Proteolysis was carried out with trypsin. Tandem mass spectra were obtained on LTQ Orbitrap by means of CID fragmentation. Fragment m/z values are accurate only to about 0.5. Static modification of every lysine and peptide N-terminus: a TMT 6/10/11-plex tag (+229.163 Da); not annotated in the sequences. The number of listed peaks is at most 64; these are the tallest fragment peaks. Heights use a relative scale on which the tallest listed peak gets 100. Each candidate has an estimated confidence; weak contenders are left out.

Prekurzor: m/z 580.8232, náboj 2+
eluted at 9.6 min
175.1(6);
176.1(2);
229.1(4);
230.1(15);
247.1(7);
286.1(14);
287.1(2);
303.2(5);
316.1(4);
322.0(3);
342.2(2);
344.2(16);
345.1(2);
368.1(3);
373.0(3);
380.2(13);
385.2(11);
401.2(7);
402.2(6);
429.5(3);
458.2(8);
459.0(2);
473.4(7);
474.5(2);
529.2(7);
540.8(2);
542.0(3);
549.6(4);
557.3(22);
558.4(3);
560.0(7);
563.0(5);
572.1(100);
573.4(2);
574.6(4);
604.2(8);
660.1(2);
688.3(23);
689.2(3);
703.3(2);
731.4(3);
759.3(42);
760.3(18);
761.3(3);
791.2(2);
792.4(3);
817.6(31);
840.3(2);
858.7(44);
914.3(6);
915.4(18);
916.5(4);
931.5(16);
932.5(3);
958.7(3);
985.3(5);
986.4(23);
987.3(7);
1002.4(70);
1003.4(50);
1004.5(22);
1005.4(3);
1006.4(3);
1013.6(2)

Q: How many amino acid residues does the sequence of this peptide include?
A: Number of residues: 10.

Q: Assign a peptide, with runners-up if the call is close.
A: NGGVMAVGAR
Match probability: 99%

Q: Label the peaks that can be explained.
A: 175.1 (y1) | 303.2 (y3) | 402.2 (y4) | 473.4 (y5) | 604.2 (y6) | 703.3 (y7) | 760.3 (y8) | 817.6 (y9) | 344.2 (b1) | 401.2 (b2) | 458.2 (b3) | 557.3 (b4) | 688.3 (b5) | 759.3 (b6) | 915.4 (b8) | 986.4 (b9) | 229.1 (y2-NH3) | 286.1 (y3-NH3) | 385.2 (y4-NH3) | 316.1 (a1) | 529.2 (a4) | 572.1 (precursor-H2O 2+) | 459.0 (b3 iso1) | 474.5 (y5 iso1) | 558.4 (b4 iso1) | 689.2 (b5 iso1) | 761.3 (y8 iso1) | 916.5 (b8 iso1) | 987.3 (b9 iso1)

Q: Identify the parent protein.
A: Translational activator of cytochrome c oxidase 1 (TACO1, Q9BSH4), residues 171 to 180.

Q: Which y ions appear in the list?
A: y1, y3, y4, y5, y6, y7, y8 and y9.

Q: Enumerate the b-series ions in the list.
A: b1, b2, b3, b4, b5, b6, b8 and b9.